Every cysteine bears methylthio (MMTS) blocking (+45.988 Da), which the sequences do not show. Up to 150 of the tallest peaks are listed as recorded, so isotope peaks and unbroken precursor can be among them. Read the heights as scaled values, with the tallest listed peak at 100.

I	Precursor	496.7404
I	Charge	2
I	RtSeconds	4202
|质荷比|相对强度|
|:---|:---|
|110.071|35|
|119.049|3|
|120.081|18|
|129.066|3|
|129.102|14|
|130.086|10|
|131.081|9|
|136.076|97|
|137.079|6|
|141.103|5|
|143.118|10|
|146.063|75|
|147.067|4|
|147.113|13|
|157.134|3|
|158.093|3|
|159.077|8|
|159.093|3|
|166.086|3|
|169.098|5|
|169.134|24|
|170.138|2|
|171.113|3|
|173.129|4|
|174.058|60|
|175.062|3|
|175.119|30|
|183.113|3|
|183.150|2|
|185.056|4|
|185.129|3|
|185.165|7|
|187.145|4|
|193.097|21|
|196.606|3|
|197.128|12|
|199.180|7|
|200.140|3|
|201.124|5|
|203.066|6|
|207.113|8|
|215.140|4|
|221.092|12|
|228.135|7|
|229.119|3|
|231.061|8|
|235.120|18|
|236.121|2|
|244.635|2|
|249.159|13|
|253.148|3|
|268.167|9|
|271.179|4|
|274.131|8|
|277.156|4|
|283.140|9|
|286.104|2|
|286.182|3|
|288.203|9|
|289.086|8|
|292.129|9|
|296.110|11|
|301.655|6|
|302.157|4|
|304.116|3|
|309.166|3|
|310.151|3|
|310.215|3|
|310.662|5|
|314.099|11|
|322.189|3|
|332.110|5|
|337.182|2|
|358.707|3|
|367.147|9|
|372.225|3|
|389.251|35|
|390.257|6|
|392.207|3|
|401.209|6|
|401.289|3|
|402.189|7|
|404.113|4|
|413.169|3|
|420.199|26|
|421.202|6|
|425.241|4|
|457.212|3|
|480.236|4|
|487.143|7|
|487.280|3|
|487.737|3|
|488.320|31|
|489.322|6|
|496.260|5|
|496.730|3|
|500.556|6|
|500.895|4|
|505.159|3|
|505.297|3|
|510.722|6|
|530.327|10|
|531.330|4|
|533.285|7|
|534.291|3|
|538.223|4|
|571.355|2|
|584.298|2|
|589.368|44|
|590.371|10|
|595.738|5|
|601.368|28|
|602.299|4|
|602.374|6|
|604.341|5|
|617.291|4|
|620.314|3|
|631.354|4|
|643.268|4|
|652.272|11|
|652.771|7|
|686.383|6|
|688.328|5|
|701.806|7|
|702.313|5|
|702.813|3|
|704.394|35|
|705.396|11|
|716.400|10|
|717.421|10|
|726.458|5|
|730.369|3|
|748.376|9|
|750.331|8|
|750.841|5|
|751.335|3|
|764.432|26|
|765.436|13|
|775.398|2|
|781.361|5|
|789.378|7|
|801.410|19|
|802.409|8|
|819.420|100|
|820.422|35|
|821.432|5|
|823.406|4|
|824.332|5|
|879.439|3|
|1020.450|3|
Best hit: (ac)-MDESSILR
Match confidence: 99%
Modified residues: acetylation on the N-terminus
Molecular formula: C40H69N11O16S
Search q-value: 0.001
From protein: non-specific serine/threonine protein kinase (Mast4, A0A8I6A2A1)
Organism: Rattus norvegicus
Measured neutral mass: 991.466 Da
Order not fixed by the main ion series: E3-S4
Annotated peaks: 146.063 a1, 147.067 a1 iso1, 158.093 y1-NH3, 174.058 b1, 175.062 b1 iso1, 175.119 y1, 271.179 y2-NH3, 286.104 int ESS-H2O, 288.203 y2, 289.086 b2, 304.116 int ESS, 314.099 int DES-H2O, 332.110 int DES, 401.209 y7-H2O++, 401.289 y3, 487.737 parent-H2O++, 488.320 y4, 489.322 y4 iso1, 505.159 b4, 686.383 y6-H2O, 704.394 y6, 705.396 y6 iso1, 801.410 y7-H2O, 802.409 y7-H2O iso1, 819.420 y7, 820.422 y7 iso1, 821.432 y7 iso2

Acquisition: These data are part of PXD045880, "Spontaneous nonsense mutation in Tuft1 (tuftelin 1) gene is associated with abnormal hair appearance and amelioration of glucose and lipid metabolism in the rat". The sample was prepared from Rattus norvegicus. The sample: strain: BXH6 recombinant inbred; material: liver; genotype: Tuft1 nonsense mutant. Proteins were subjected to digestion with trypsin. Instrument = Orbitrap Exploris 480; fragmentation = HCD.